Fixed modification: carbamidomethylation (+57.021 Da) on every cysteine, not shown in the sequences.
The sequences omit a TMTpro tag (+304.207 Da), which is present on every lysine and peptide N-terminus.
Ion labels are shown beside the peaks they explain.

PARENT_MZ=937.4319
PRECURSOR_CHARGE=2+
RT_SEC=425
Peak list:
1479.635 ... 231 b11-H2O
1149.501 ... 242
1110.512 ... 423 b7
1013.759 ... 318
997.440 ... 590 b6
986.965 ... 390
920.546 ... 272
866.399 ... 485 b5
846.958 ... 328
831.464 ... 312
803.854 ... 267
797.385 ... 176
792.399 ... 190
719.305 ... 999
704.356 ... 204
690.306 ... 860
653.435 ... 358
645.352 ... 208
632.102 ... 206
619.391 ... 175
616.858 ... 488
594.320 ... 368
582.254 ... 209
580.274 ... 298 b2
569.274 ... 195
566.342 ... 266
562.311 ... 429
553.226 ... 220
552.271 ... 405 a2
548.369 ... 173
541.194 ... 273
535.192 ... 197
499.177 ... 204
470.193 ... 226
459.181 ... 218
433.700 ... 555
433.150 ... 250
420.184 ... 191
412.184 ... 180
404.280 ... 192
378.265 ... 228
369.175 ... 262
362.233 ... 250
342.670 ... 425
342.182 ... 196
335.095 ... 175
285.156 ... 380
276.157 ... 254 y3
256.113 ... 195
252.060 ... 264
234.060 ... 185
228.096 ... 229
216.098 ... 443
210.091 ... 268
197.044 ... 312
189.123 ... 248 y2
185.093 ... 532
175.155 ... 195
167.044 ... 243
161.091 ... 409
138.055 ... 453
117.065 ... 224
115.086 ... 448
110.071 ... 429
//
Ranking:
* DCSQAMLNGDTTSGL: fairly confident
PTMs: only the fixed ones
Molecular formula: C68[13C]7H125N19[15N]2O30S2
Explained intensity: 15%
Cleavages seen: 6 of 14
Termini: one end was not made by the enzyme
Residues the ladder does not order: D1-C2, S3-A5, N8-T12, G14-L15

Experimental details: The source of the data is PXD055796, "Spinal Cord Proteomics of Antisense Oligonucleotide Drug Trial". The biological material was derived from Homo sapiens. Sample conditions: run type: fraction series; material: spinal cord tissue; extract: high-pH reversed-phase peptide fraction; fraction: 43. The enzyme used for digestion was trypsin. Instrument: Orbitrap Astral (fragmentation by HCD).